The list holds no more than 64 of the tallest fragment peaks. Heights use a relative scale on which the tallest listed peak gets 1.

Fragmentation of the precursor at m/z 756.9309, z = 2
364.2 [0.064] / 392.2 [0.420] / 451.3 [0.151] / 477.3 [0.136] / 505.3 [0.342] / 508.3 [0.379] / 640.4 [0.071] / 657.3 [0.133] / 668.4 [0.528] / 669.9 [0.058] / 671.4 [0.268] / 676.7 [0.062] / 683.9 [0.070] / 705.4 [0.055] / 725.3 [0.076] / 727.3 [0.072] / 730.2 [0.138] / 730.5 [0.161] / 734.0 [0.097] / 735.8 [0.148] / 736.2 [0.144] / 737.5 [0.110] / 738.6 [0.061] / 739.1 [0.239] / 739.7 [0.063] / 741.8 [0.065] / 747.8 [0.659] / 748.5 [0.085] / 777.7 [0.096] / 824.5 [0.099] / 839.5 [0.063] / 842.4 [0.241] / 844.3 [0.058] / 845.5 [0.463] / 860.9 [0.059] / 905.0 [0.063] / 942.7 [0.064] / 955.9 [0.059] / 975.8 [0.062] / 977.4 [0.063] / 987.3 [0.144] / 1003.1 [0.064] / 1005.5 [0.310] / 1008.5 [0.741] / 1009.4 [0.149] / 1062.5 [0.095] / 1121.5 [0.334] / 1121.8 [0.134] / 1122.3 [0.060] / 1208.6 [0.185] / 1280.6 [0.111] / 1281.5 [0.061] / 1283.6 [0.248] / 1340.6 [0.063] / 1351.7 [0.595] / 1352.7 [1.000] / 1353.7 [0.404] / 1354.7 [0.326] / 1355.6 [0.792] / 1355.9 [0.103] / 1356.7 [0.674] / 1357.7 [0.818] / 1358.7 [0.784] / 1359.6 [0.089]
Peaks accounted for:
364.2	a_1
392.2	b_1
451.3	y_1
477.3	a_2
505.3	b_2
508.3	y_2
640.4	a_3
668.4	b_3
671.4	y_3
727.3	a_4
747.8	p-H2O(2+)
824.5	b_5-H2O
842.4	b_5
845.5	y_5
977.4	a_6
1005.5	b_6
1008.5	y_6
1009.4	y_6 isotope
1062.5	b_7
1121.5	y_7
First choice: (tmtpro)-SIYSSYGK(tmtpro), 99%
Modified residues: a TMTpro tag on the N-terminus and a TMTpro tag on K8
Chemical formula: C57[13C]14H111N11[15N]4O20
Calculated monoisotopic mass: 1511.8481 Da
Share of listed intensity explained: 38%
Bonds covered: 6 of 7
Protein's organism: Streptomyces formicae
Order not fixed by the main ion series: none

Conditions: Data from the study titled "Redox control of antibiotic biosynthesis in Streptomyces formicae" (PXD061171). The analysed material came from Streptomyces formicae. Experimental condition: material: whole-cell biomass; medium: SFM agar; time: 5 days growth. The enzyme used for digestion was trypsin. Instrument and fragmentation method: Orbitrap Eclipse, CID. Fragment m/z values are accurate only to about 0.5.